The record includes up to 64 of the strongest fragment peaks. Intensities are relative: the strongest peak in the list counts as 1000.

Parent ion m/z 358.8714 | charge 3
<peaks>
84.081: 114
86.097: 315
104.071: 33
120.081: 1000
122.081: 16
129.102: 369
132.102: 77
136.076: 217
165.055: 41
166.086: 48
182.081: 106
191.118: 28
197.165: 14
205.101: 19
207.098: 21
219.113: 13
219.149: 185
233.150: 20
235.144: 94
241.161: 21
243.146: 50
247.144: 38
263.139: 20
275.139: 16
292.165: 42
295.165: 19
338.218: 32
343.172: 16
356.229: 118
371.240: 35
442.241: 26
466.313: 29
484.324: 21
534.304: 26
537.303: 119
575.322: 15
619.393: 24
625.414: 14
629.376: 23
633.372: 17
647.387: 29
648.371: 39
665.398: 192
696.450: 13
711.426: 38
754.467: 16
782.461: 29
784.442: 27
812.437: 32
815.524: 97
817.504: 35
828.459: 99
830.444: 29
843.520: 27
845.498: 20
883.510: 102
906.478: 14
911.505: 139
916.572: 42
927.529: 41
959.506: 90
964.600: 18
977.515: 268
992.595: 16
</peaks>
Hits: {"FVYKGGKIY": 0.99}
Elemental formula: C54H79N11O12
Calculated mass: 1073.5910 Da
Error: +1.3 ppm
Intensity explained: 58%
Bond coverage: 6 of 8
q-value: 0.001
Neutral mass: 1073.592 Da
Residues the ladder does not order: G5-K7
Peak assignments: 84.08 = K-NH3 immonium, 86.10 = L/I immonium, 120.08 = F immonium, 136.08 = Y immonium, 182.08 = y1, 219.15 = a2, 235.14 = int. VY-CO, 243.15 = int. KGG, 247.14 = b2, 263.14 = int. VY, 292.17 = int. YK, 295.17 = y2, 356.23 = int. GGKI, 371.24 = int. KGGK, 537.30 = y5, 648.37 = y6-NH3, 665.40 = y6, 828.46 = y7, 927.53 = y8
Likely co-fragmented peptide: VARDLRAEF/3 at m/z 359.53, with 166.09 = y1, 442.24 = b4, 711.43 = b6, 782.46 = b7, 906.48 = y7, 911.51 = b8, 977.52 = y8

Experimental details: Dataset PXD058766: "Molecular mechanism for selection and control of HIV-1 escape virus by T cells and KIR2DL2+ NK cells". Species listed for the study: Homo sapiens and Human immunodeficiency virus 1. No protease was used to prepare these peptides. The mass spectrometer used for acquisition was Q Exactive HF.